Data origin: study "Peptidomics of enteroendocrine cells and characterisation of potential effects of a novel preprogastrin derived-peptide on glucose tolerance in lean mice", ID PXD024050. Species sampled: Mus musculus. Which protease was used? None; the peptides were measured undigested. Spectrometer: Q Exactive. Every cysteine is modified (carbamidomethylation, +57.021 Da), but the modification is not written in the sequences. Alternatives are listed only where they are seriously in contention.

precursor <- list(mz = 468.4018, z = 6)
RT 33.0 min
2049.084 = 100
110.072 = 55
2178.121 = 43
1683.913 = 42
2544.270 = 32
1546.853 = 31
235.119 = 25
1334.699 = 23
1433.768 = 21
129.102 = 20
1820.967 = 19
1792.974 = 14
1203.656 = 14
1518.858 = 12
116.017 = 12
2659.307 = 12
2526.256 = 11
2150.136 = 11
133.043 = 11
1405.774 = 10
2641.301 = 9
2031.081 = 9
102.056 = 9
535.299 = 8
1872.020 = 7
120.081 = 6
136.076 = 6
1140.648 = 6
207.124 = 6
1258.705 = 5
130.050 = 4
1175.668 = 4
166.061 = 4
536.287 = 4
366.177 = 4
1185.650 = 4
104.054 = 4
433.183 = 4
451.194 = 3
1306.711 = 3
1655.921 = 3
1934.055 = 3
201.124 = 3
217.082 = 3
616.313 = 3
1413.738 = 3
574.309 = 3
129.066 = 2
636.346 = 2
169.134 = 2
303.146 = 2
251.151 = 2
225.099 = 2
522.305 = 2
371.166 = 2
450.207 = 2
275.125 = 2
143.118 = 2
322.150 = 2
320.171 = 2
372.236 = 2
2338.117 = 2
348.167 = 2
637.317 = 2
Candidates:
1. YRSKTSNRPLMVIHHLDECPHSQ (confidence 0.99)
Modifications: only the fixed ones
Molecular formula: C119H189N39O36S2
Intensity explained: 80%
Bonds covered: 14 of 22
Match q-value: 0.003
Organism: Mus musculus
Precursor neutral mass: 2804.367 Da
Ion assignments:
2049.084 = 100 [b17]
110.072 = 55 [imm H]
2178.121 = 43 [b18]
1683.913 = 42 [b14]
2544.270 = 32 [?]
1546.853 = 31 [b13]
235.119 = 25 [int(PH)]
1334.699 = 23 [b11]
1433.768 = 21 [b12]
129.102 = 20 [?]
1820.967 = 19 [b15]
1792.974 = 14 [a15]
1203.656 = 14 [b10]
1518.858 = 12 [a13]
116.017 = 12 [?]
2659.307 = 12 [b22]
2526.256 = 11 [?]
2150.136 = 11 [a18]
133.043 = 11 [imm C(cam)]
1405.774 = 10 [a12]
2641.301 = 9 [b22-H2O]
2031.081 = 9 [b17-H2O]
102.056 = 9 [imm E]
535.299 = 8 [b4]
1872.020 = 7 [?]
120.081 = 6 [?]
136.076 = 6 [imm Y]
1140.648 = 6 [?]
207.124 = 6 [int(PH-CO)]
1258.705 = 5 [?]
130.050 = 4 [y1-NH3]
1175.668 = 4 [a10]
166.061 = 4 [?]
536.287 = 4 [?]
366.177 = 4 [int(HLD)]
1185.650 = 4 [b10-H2O]
104.054 = 4 [imm M]
433.183 = 4 [?]
451.194 = 3 [y4-NH3]
1306.711 = 3 [a11]
1655.921 = 3 [a14]
1934.055 = 3 [b16]
201.124 = 3 [?]
217.082 = 3 [y2-NH3]
616.313 = 3 [?]
1413.738 = 3 [?]
574.309 = 3 [?]
129.066 = 2 [y1-H2O]
636.346 = 2 [b5]
169.134 = 2 [?]
303.146 = 2 [b2-NH3]
251.151 = 2 [int(IH)]
225.099 = 2 [int(HS)]
522.305 = 2 [?]
371.166 = 2 [y3]
450.207 = 2 [y4-H2O]
275.125 = 2 [int(HH)]
143.118 = 2 [?]
322.150 = 2 [int(PHS)]
320.171 = 2 [b2]
372.236 = 2 [int(RSK)]
2338.117 = 2 [?]
348.167 = 2 [?]
637.317 = 2 [?]